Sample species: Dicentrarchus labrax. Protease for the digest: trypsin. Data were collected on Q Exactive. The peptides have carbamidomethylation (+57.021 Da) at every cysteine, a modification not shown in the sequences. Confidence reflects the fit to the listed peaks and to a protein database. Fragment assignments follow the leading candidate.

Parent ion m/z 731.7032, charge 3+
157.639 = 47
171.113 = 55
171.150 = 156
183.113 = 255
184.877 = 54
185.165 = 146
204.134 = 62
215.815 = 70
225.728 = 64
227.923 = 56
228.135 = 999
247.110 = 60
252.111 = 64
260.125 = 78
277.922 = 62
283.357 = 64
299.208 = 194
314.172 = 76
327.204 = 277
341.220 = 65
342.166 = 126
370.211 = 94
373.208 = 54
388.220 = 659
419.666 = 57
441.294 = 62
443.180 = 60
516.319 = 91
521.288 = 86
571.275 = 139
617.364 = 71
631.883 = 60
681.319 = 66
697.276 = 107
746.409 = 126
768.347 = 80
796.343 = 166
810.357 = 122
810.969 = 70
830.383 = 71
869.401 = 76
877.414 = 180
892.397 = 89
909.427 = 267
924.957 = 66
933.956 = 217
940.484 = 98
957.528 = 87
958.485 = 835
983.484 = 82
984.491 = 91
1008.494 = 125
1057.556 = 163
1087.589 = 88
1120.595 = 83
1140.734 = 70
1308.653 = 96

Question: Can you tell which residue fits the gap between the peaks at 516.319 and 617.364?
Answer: The observed gap, 101.045, agrees with the residue mass of threonine (T), 101.048.

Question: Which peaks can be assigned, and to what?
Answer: 204.13 is y2, 388.22 is y4, 516.32 is y5, 617.36 is y6, 746.41 is y7, 958.49 is y9, 1057.56 is y10, 1308.65 is y12, 877.41 is y16++, 933.96 is y17++, 983.48 is y18++, 228.14 is b3, 327.20 is b4, 370.21 is y4-H2O, 940.48 is y9-H2O, 924.96 is y17-H2O++, 299.21 is a4, 171.11 is internal AV, 252.11 is internal NH, 443.18 is internal PDET, 571.28 is internal PDETK

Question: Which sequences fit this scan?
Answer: GAVVIDCGINHVPDETKPSGK
Estimated confidence: 99%
Alternative assignments: n/a

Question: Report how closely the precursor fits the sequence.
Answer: That is an error of -0.8 ppm, since the calculated m/z is 731.7038.

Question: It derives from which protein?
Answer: C-1-tetrahydrofolate synthase, cytoplasmic (A0A8C4EHT1), residues 267 to 287; number of other genes with the same peptide: 8.